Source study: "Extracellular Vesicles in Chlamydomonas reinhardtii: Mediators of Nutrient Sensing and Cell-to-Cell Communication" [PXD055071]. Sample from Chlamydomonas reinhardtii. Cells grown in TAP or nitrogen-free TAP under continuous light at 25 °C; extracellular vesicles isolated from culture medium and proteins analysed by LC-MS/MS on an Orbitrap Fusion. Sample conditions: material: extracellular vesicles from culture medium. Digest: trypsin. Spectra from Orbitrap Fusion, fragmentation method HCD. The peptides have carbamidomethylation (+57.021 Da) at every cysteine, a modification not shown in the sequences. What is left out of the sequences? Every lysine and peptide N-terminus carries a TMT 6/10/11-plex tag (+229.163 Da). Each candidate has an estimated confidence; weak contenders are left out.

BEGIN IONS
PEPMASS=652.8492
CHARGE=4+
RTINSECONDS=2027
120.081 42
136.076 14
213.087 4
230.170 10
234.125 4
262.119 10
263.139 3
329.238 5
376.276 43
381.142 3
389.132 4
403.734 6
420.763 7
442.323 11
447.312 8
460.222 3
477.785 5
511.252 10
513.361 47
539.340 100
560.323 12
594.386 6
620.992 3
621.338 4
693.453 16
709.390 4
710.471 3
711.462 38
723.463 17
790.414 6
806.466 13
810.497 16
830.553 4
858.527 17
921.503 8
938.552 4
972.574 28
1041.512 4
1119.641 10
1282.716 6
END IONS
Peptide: VLAPTFNFYGTDDQSAIYK (confidence 0.99)
Chemical formula: C116[13C]8H184N24[15N]2O35; Precursor error: +1.9 ppm; Share of listed intensity explained: 80%; Protein: Pherophorin domain-containing protein (CHLRE_17g710300v5, A0A2K3CPL3); Precursor neutral mass: 2607.368 Da
Labelled peaks: y2+ at 539.340, b3+ at 513.361, y1+ at 376.276, Imm-F at 120.081, b5+ at 711.462, b7+ at 972.574, y4+ at 723.463, b6+ at 858.527, y5+ at 810.497, b5-H2O+ at 693.453, Imm-Y at 136.076, b2+ at 442.323, intact tag at 230.170, FN internal at 262.119, b8+ at 1119.641, b9+ at 1282.716, b1+ at 329.238, GTDD internal at 389.132, FN-CO internal at 234.125, y6+ at 938.552, PTFN internal at 460.222